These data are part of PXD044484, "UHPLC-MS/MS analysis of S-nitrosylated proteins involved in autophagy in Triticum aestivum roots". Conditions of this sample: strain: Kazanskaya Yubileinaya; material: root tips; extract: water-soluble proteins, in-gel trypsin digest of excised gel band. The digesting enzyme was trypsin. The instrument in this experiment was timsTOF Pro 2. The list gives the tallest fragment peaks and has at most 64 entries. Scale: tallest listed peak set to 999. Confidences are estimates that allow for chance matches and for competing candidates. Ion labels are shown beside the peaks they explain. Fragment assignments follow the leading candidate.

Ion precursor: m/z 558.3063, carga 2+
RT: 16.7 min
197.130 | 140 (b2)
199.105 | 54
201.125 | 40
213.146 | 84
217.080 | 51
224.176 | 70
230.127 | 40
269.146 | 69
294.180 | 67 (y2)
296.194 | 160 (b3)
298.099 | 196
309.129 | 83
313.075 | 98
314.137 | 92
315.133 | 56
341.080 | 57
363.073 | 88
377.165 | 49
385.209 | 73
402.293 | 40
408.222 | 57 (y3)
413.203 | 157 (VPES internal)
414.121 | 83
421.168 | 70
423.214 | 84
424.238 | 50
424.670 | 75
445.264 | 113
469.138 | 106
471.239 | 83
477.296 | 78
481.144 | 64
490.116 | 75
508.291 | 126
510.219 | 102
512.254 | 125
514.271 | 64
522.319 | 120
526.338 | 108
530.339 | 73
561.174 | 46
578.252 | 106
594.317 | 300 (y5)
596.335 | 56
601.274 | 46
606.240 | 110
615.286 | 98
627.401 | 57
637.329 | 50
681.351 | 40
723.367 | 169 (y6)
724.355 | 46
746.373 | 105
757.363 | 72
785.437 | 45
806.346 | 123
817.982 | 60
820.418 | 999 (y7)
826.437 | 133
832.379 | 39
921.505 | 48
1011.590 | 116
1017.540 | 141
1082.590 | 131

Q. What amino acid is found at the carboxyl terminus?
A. That is lysine (K).

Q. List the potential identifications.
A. VPVPESVNFK [firm, 99%]

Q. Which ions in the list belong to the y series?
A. y2, y3, y5, y6 and y7.

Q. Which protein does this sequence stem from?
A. Uncharacterized protein (LOC123190261, A0A3B6B424), residues 8 to 17; number of other genes with the same peptide: 1.